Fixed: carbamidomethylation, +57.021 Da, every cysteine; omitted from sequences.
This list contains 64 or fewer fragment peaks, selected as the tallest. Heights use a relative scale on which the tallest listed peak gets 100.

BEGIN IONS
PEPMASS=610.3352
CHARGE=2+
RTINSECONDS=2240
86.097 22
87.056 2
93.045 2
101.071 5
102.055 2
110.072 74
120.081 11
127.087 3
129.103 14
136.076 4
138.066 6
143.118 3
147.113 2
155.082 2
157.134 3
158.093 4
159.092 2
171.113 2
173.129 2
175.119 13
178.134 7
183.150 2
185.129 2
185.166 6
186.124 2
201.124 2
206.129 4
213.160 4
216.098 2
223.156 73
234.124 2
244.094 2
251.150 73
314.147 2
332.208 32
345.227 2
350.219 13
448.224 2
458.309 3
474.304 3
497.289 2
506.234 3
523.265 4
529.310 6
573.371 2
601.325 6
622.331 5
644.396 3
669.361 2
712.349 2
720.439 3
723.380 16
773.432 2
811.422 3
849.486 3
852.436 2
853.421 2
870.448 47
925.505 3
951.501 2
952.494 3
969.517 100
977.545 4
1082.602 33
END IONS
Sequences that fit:
1. HLVFTVNSFR (prob. 99%)
Molecular formula: C57H86N16O14 | Theoretical neutral mass: 1218.6509 Da | Precursor mass error: +4.0 ppm | Matched intensity: 83% | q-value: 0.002 | Measured neutral mass: 1218.656 Da | Termini: one end was not made by the enzyme | Residues whose order the peaks leave open: N7-F9
Interpreted peaks:
imm. L/I 86.097
imm. N 87.056
imm. H 110.072
imm. F 120.081
y1-NH3 158.093
int. TV-CO 173.129
y1 175.119
int. LV-CO 185.166
int. TV 201.124
int. LV 213.160
a2 223.156
b2 251.150
b3-H2O 332.208
b3 350.219
b4 497.289
y4-NH3 506.234
y4 523.265
p-H2O 2+ 601.325
y5 622.331
y6 723.380
y7-H2O 852.436
y7-NH3 853.421
y7 870.448
y8-H2O 951.501
y8-NH3 952.494
y8 969.517
y9 1082.602

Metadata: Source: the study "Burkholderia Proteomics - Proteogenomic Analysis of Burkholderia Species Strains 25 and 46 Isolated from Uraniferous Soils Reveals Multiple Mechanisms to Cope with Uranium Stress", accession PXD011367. Origin (species): Burkholderia sp. H5.7(2011). The sample: strain: SRS-46; genome: SAMN08567954; material: cells; treatment: untreated (no uranium); dose: 0 µM uranium; time: 1 day; medium: 4 M medium with 0.04% yeast extract. Protein cleavage by trypsin. The experiment used Q Exactive as its mass spectrometer.